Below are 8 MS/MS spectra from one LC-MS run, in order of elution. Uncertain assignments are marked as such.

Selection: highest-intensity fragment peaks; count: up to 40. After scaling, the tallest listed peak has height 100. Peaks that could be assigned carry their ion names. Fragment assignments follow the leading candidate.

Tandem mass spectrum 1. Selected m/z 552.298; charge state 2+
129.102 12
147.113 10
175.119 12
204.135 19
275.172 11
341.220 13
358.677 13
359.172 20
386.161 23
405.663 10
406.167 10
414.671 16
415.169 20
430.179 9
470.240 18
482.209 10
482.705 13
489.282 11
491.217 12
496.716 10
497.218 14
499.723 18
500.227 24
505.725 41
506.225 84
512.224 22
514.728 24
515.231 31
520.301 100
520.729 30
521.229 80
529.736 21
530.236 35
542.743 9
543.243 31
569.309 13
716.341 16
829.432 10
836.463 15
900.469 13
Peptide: unknown
Precursor neutral mass: 1102.581 Da

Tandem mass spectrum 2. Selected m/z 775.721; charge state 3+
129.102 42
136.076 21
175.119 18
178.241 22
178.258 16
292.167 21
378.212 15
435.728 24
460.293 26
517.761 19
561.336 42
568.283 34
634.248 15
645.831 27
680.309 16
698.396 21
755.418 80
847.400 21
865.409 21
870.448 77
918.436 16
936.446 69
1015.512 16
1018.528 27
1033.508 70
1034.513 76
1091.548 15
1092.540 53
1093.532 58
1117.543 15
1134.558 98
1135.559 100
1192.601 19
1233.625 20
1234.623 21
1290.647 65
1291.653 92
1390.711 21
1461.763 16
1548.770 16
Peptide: unidentified
Precursor neutral mass: 2324.141 Da

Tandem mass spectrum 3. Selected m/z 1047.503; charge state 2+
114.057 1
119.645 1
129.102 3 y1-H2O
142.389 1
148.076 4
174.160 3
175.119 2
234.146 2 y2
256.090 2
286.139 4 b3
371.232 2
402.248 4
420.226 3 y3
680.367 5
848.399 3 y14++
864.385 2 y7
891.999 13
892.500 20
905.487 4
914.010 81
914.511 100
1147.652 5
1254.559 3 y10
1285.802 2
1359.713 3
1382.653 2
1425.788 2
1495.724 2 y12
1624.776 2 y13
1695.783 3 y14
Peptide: N[+0.9840]GLIAELQFDKEDAEWSK [90%]
Modified residues: deamidation on N1; Matched intensity: 10%; Cleavages seen: 8 of 17; Precursor neutral mass: 2092.991 Da; Residues whose order the peaks leave open: N1-L3, L7-Q8, F9-K11, E12-E15, S17-K18

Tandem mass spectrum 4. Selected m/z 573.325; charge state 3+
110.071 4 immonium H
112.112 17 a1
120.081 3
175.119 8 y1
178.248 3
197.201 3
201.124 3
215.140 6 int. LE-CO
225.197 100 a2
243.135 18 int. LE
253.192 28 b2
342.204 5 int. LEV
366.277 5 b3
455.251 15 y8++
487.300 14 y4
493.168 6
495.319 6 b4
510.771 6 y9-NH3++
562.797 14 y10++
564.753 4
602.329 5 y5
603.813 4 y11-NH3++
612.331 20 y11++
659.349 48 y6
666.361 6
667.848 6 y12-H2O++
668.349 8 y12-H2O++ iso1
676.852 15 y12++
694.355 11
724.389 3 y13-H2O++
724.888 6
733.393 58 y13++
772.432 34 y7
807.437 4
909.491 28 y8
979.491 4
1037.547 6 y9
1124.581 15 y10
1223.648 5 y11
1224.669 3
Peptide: [+26.0157]-LILEVSQHLGDNVVR [75%]
Precursor neutral mass: 1716.953 Da

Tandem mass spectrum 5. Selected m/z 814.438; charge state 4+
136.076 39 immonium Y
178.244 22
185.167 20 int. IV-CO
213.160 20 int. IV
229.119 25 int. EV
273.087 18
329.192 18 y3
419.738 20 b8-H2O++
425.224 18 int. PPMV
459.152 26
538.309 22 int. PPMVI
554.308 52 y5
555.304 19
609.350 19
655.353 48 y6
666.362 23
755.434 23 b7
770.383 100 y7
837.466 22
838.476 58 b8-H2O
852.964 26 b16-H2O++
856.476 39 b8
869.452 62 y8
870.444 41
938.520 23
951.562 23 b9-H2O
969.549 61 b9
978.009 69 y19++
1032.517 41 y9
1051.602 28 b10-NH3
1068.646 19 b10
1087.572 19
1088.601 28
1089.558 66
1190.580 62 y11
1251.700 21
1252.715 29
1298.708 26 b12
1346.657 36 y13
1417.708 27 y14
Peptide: KEVVEAVTIVETPPMVIAGVTGYVDTPQGPR isolated at M+2 [90%]
Modified residues: none; Matched intensity: 72%; Cleavages seen: 14 of 30; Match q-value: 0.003; Precursor neutral mass: 3253.723 Da (M+2 peak); Residues whose order the peaks leave open: K1-V7, E11-T12, P13-I17, G19-V20, T21-G22, P27-Q28, G29-R31

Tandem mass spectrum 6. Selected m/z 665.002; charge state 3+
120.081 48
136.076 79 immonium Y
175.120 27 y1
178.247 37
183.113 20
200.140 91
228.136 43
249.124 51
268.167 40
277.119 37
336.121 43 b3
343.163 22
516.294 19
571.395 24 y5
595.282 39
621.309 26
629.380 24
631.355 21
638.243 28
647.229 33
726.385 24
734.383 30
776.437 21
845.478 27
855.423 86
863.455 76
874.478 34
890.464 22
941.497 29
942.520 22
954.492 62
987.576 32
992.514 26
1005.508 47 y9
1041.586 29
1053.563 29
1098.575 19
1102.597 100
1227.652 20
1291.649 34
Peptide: GDYVPGIWVDGM[+15.9949]DILAVR isolated at M+1 [80%]
Precursor neutral mass: 1991.984 Da (M+1 peak)

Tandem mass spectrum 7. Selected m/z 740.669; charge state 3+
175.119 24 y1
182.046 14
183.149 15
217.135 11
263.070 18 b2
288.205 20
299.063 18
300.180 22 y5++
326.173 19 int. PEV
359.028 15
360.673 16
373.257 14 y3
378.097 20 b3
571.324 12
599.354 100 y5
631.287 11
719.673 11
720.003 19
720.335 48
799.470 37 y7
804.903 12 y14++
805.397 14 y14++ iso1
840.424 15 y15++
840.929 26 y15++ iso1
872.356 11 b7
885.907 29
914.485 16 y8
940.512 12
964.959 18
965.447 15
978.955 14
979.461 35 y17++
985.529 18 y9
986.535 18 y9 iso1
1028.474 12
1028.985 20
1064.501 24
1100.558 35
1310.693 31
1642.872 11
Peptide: DM[+15.9949]DYAFLPIDADSIPEVVR, carrying a potassium ion in place of a proton (+37.956 Da) at an undetermined site [90%]
Precursor neutral mass: 2218.985 Da

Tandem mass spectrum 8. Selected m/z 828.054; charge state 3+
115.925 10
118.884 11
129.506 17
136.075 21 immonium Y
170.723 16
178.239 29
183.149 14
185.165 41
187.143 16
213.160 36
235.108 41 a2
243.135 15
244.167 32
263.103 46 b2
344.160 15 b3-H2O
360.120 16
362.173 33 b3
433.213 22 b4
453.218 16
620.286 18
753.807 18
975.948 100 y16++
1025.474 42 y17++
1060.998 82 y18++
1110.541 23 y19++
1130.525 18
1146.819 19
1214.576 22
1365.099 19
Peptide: DFVAVGTGQEYLLGVC[+57.0215]ENFWR with a sodium ion in place of a proton (+21.982 Da); the site is not settled [35%]
Precursor neutral mass: 2481.140 Da

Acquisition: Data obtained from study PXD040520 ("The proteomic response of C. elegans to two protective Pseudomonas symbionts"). The origin of the sample is Caenorhabditis elegans. Conditions of this sample: material: whole body; genotype: wild type; treatment: Escherichia coli OP50 (control); time: 12 h post L4 (young adult); medium: peptone-free medium plates. Proteins were proteolysed with trypsin. Acquired on Orbitrap Fusion Lumos with HCD.